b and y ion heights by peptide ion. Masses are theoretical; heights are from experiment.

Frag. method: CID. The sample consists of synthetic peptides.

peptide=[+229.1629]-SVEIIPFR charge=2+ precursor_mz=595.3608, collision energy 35
175.119(9%)(y1+) 317.202(14%)(b1+) 416.271(12%)(b2+) 419.240(24%)(y3+) 532.324(11%)(y4+)
545.313(55%)(b3+) 645.408(50%)(y5+) 658.397(76%)(b4+) 771.481(100%)(b5+) 774.451(23%)(y6+)
868.534(4%)(b6+) 873.519(22%)(y7+) 1015.603(24%)(b7+)

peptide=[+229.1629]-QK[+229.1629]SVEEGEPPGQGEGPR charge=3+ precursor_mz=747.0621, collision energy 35
329.193(8%)(y3+) 358.229(3%)(b1+) 399.199(5%)(y8++) 401.763(3%)(b3++) 447.725(21%)(y9++)
451.297(6%)(b4++) 515.257(14%)(y5+) 580.340(24%)(b6++) 608.851(13%)(b7++) 643.316(2%)(y6+)
669.800(3%)(y13++) 673.372(100%)(b8++) 700.337(7%)(y7+) 715.487(19%)(b2+) 719.334(4%)(y14++)
721.898(16%)(b9++) 797.390(11%)(y8+) 798.935(5%)(b11++) 802.519(2%)(b3+) 862.965(2%)(b12++)
891.475(2%)(b13++) 894.443(41%)(y9+) 901.587(2%)(b4+) 941.479(3%)(y16++) 955.997(13%)(b14++)
984.507(1%)(b15++) 1023.485(3%)(y10+) 1030.630(1%)(b5+) 1033.034(3%)(b16++) 1080.507(7%)(y11+)
1209.549(4%)(y12+) 1338.592(3%)(y13+) 1345.736(14%)(b8+)

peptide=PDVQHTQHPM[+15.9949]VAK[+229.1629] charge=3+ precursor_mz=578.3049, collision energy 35
213.087(12%)(b2+) 312.155(5%)(b3+) 339.664(2%)(b6++) 347.212(2%)(y4++) 376.276(21%)(y1+)
395.738(95%)(y5++) 440.214(16%)(b4+) 447.313(26%)(y2+) 464.268(29%)(y6++) 472.223(3%)(b8++)
528.297(17%)(y7++) 546.381(100%)(y3+) 578.821(3%)(y8++) 594.267(5%)(b10++) 643.801(5%)(b11++)
647.350(67%)(y9++) 678.321(3%)(b6+) 679.320(12%)(b12++) 693.417(5%)(y4+) 711.380(21%)(y10++)
760.914(22%)(y11++) 790.469(22%)(y5+) 806.379(9%)(b7+) 818.427(10%)(y12++) 927.528(5%)(y6+)
943.438(34%)(b8+)

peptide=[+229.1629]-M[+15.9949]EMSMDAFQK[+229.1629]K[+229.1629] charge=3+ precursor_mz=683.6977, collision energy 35
540.352(100%)(y5++) 772.422(12%)(y9++) 836.944(12%)(y10++) 970.388(25%)(b6+)

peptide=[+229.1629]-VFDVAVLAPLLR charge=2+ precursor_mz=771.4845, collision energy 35
329.239(16%)(b1+) 476.307(9%)(b2+) 498.340(11%)(y4+) 569.377(16%)(y5+) 591.334(100%)(b3+)
682.461(21%)(y6+) 690.402(19%)(b4+) 761.440(27%)(b5+) 781.529(13%)(y7+) 852.567(31%)(y8+)
860.508(30%)(b6+) 951.635(98%)(y9+) 973.592(24%)(b7+) 1044.629(37%)(b8+) 1066.662(19%)(y10+)
1213.730(50%)(y11+) 1254.766(3%)(b10+) 1367.850(4%)(b11+)

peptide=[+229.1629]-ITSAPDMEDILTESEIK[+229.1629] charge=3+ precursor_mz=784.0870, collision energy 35
343.254(4%)(b1+) 376.276(60%)(y1+) 444.302(3%)(b2+) 489.360(74%)(y2+) 524.808(2%)(y7++)
531.334(2%)(b3+) 602.371(14%)(b4+) 618.402(17%)(y3+) 699.424(2%)(b5+) 703.385(2%)(y10++)
705.434(28%)(y4+) 814.451(100%)(b6+) 834.477(9%)(y5+) 935.525(8%)(y6+) 945.491(2%)(b7+)
1048.609(4%)(y7+) 1074.534(3%)(b8+) 1189.561(8%)(b9+) 1302.645(8%)(b10+) 1415.729(6%)(b11+)
1516.777(1%)(b12+)

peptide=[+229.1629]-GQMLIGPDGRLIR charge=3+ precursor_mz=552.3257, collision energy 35
175.119(9%)(y1+) 288.203(4%)(y2+) 307.708(100%)(y5++) 365.222(2%)(y6++) 401.287(9%)(y3+)
413.748(6%)(y7++) 415.250(10%)(b2+) 442.259(12%)(y8++) 498.801(7%)(y9++) 546.291(27%)(b3+)
614.410(6%)(y5+) 620.863(4%)(y11++) 627.845(13%)(b10++) 659.375(39%)(b4+) 684.387(20%)(b11++)
684.893(6%)(y12++) 729.437(1%)(y6+) 740.929(53%)(b12++) 772.459(19%)(b5+) 829.480(8%)(b6+)
883.511(3%)(y8+) 1041.560(25%)(b8+)

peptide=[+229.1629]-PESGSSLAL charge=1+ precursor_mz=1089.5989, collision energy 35
456.266(18%)(b2+) 543.298(9%)(b3+) 600.319(9%)(b4+) 687.351(18%)(b5+) 774.383(48%)(b6+)
887.467(78%)(b7+) 958.504(100%)(b8+)

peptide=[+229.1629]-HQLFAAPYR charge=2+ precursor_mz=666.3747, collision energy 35
338.182(3%)(y2+) 367.229(34%)(b1+) 378.224(8%)(b4++) 413.742(13%)(b5++) 419.235(8%)(y7++)
435.235(24%)(y3+) 449.261(5%)(b6++) 495.288(48%)(b2+) 497.787(2%)(b7++) 506.272(21%)(y4+)
577.309(23%)(y5+) 579.319(2%)(b8++) 608.372(39%)(b3+) 724.378(49%)(y6+) 755.440(33%)(b4+)
826.477(58%)(b5+) 837.462(54%)(y7+) 897.514(100%)(b6+) 965.520(87%)(y8+) 994.567(2%)(b7+)
1157.630(18%)(b8+)

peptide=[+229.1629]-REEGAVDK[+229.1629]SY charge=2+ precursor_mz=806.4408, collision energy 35
386.271(7%)(b1+) 493.759(2%)(b7++) 515.314(6%)(b2+) 626.371(87%)(y3+) 644.357(16%)(b3+)
672.388(11%)(b8++) 701.378(7%)(b4+) 715.904(9%)(b9++) 741.398(7%)(y4+) 772.415(2%)(b5+)
840.466(3%)(y5+) 871.484(5%)(b6+) 911.504(2%)(y6+) 968.525(26%)(y7+) 986.510(100%)(b7+)
1097.568(5%)(y8+) 1226.610(7%)(y9+)

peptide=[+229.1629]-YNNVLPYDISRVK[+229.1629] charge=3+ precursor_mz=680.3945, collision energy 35
316.226(1%)(y3++) 359.742(5%)(y4++) 376.276(39%)(y1+) 393.234(6%)(b1+) 416.284(100%)(y5++)
473.798(6%)(y6++) 475.344(13%)(y2+) 507.276(6%)(b2+) 603.856(27%)(y8++) 621.319(20%)(b3+)
660.398(14%)(y9++) 709.932(5%)(y10++) 718.477(4%)(y4+) 720.388(20%)(b4+) 766.954(6%)(y11++)
782.920(15%)(b11++) 823.975(16%)(y12++) 831.561(5%)(y5+) 832.454(24%)(b12++) 833.472(40%)(b5+)
930.525(1%)(b6+) 946.588(3%)(y6+) 1093.588(2%)(b7+) 1206.704(13%)(y8+) 1208.615(23%)(b8+)
1319.788(2%)(y9+) 1321.699(2%)(b9+)

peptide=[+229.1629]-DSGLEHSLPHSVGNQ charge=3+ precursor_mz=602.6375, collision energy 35
261.119(4%)(y2+) 318.141(7%)(y3+) 345.197(30%)(b1+) 417.209(7%)(y4+) 426.222(6%)(y8++)
432.229(4%)(b2+) 434.722(38%)(b6++) 469.738(30%)(y9++) 478.238(45%)(b7++) 489.251(8%)(b3+)
504.241(14%)(y5+) 534.780(23%)(b8++) 538.268(31%)(y10++) 583.306(27%)(b9++) 641.300(10%)(y6+)
651.836(61%)(b10++) 659.331(6%)(y12++) 687.842(30%)(y13++) 695.352(27%)(b11++) 731.377(56%)(b5+)
738.353(38%)(y7+) 744.886(42%)(b12++) 773.397(32%)(b13++) 830.418(100%)(b14++) 851.437(10%)(y8+)
868.436(3%)(b6+) 938.469(14%)(y9+) 955.468(3%)(b7+) 1068.552(17%)(b8+) 1075.528(1%)(y10+)